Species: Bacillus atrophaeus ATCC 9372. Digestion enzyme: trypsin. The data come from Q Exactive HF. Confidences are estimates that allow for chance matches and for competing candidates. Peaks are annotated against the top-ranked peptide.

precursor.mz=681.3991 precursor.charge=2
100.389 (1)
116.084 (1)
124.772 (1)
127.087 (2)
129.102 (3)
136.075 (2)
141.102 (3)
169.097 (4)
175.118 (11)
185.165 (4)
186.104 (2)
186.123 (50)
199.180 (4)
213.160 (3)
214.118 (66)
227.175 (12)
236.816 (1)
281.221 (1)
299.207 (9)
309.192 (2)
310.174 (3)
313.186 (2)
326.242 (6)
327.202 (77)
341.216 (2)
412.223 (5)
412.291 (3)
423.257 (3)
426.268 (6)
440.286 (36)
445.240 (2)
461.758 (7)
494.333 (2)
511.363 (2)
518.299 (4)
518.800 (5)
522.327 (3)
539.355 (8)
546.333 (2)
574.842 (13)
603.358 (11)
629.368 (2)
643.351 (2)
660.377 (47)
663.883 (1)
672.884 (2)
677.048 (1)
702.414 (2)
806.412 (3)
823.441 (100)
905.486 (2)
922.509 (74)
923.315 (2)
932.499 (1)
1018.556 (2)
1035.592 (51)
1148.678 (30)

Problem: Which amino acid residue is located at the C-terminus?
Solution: That is arginine (R).

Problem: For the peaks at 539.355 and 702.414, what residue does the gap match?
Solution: The spacing of 163.059 matches tyrosine (Y), whose residue mass is 163.063.

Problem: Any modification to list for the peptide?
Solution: None.

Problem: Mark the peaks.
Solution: y1 175.118; y5 546.333; y6 603.358; y7 660.377; y8 823.441; y8++ 412.223; y9 922.509; y9++ 461.758; y10 1035.592; y10++ 518.299; y11 1148.678; y11++ 574.842; b2 214.118; b3 327.202; b4 440.286; b5 539.355; b6 702.414; y7-NH3 643.351; y8-NH3 806.412; y9-NH3 905.486; b3-H2O 309.192; b3-NH3 310.174; b4-NH3 423.257; b5-NH3 522.327; a2 186.123; a3 299.207; a4 412.291; a5 511.363; parent-NH3++ 672.884; internal-VL-CO 185.165; internal-LL-CO 199.180; internal-VL 213.160; internal-LL 227.175; internal-VLL 326.242; immonium Y 136.075; y10++ 13C 518.800

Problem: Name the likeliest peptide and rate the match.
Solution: NVLLVYGGGSVKR (prob. 99%)

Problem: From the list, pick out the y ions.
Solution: y1, y5, y6, y7, y8, y9, y10 and y11.